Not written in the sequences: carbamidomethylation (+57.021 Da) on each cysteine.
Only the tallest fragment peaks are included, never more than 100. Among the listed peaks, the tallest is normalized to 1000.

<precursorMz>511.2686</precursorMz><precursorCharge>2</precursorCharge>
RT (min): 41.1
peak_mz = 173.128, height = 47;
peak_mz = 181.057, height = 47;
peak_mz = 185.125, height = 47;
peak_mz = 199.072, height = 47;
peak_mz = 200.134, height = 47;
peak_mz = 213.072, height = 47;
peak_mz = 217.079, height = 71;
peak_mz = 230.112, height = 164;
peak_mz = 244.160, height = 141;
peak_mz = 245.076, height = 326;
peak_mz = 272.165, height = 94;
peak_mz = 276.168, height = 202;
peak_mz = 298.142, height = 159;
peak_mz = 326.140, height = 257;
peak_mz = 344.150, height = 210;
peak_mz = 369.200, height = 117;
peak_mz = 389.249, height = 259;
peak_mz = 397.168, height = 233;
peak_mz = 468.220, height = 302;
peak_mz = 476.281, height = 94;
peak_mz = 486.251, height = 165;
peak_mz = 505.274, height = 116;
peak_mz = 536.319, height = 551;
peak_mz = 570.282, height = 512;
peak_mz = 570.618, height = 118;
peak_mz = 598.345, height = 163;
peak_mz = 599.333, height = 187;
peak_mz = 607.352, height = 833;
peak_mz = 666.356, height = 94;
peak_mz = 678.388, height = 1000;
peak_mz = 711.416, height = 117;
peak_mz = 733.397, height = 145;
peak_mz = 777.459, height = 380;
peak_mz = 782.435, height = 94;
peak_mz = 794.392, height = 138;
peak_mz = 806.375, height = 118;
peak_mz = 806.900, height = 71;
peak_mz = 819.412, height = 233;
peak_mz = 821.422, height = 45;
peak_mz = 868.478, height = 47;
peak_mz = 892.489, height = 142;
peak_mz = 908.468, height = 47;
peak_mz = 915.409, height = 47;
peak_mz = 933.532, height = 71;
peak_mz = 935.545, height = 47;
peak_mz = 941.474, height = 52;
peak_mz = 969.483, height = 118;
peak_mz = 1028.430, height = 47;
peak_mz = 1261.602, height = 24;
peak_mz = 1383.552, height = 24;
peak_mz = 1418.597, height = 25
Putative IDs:
* EDVAAFITR | 0.99
Modified residues: none; Precursor error: -1.3 ppm; Explained intensity: 51%; Backbone bonds with an ion: 7 of 8; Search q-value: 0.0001; Residues whose order the peaks leave open: T8-R9
Peak labels:
- y(2), 276.17
- y(3), 389.25
- y(4), 536.32
- y(5), 607.35
- y(6), 678.39
- y(7), 777.46
- y(8), 892.49
- b(2), 245.08
- b(3), 344.15
- b(3)-H2O, 326.14
- b(4)-H2O, 397.17
- a(2), 217.08

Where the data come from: Cleavage enzyme: trypsin.